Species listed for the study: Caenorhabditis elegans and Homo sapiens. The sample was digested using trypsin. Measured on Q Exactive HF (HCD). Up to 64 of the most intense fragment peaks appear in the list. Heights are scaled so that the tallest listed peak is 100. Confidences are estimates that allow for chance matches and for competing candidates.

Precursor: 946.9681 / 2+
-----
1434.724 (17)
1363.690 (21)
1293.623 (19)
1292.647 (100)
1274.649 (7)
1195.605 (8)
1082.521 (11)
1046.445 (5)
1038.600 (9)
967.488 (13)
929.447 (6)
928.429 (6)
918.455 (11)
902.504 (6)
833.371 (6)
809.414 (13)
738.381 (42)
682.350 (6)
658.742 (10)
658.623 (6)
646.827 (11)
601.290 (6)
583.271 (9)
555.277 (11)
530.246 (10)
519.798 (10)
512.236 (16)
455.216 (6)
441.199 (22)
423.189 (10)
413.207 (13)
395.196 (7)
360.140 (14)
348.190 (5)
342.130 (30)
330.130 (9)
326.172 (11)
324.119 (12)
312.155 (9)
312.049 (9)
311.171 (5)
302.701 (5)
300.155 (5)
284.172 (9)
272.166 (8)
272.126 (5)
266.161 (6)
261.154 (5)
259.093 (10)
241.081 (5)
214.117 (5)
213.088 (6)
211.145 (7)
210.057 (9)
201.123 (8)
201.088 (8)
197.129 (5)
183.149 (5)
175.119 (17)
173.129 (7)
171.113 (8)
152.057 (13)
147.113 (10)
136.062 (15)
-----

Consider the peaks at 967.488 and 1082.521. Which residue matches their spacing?
The difference is 115.033, which corresponds to aspartate (D), residue mass 115.027.

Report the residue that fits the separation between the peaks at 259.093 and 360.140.
The difference is 101.047, which corresponds to threonine (T), residue mass 101.048.

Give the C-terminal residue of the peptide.
Lysine [K].

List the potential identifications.
EETVAAPLDSAAPVEEHK
Estimated probability: 99%

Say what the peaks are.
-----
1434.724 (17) [y14]
1363.690 (21) [y13]
1293.623 (19) [?]
1292.647 (100) [y12]
1274.649 (7) [y12-H2O]
1195.605 (8) [y11]
1082.521 (11) [y10]
1046.445 (5) [?]
1038.600 (9) [?]
967.488 (13) [y9]
929.447 (6) [?]
928.429 (6) [?]
918.455 (11) [?]
902.504 (6) [?]
833.371 (6) [?]
809.414 (13) [y7]
738.381 (42) [y6]
682.350 (6) [y13++]
658.742 (10) [?]
658.623 (6) [?]
646.827 (11) [y12++]
601.290 (6) [b6]
583.271 (9) [b6-H2O]
555.277 (11) [PLDSAA internal]
530.246 (10) [b5]
519.798 (10) [?]
512.236 (16) [b5-H2O]
455.216 (6) [PVEE internal]
441.199 (22) [b4-H2O]
423.189 (10) [?]
413.207 (13) [PLDS internal]
395.196 (7) [?]
360.140 (14) [b3]
348.190 (5) [?]
342.130 (30) [b3-H2O]
330.130 (9) [?]
326.172 (11) [PLD internal]
324.119 (12) [?]
312.155 (9) [?]
312.049 (9) [?]
311.171 (5) [?]
302.701 (5) [?]
300.155 (5) [?]
284.172 (9) [y2]
272.166 (8) [?]
272.126 (5) [?]
266.161 (6) [y2-H2O]
261.154 (5) [?]
259.093 (10) [b2]
241.081 (5) [b2-H2O]
214.117 (5) [?]
213.088 (6) [?]
211.145 (7) [PL internal]
210.057 (9) [?]
201.123 (8) [TV internal]
201.088 (8) [?]
197.129 (5) [PV internal]
183.149 (5) [PL-CO internal]
175.119 (17) [?]
173.129 (7) [TV-CO internal]
171.113 (8) [VA internal]
152.057 (13) [?]
147.113 (10) [y1]
136.062 (15) [?]
-----

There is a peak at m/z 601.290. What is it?
The peak at m/z 601.290 comes from b6, that is, the first 6 residues (EETVAA), charge 1+.

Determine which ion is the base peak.
What appears at m/z 1292.647 is y12, namely the last 12 residues (PLDSAAPVEEHK), charge 1+.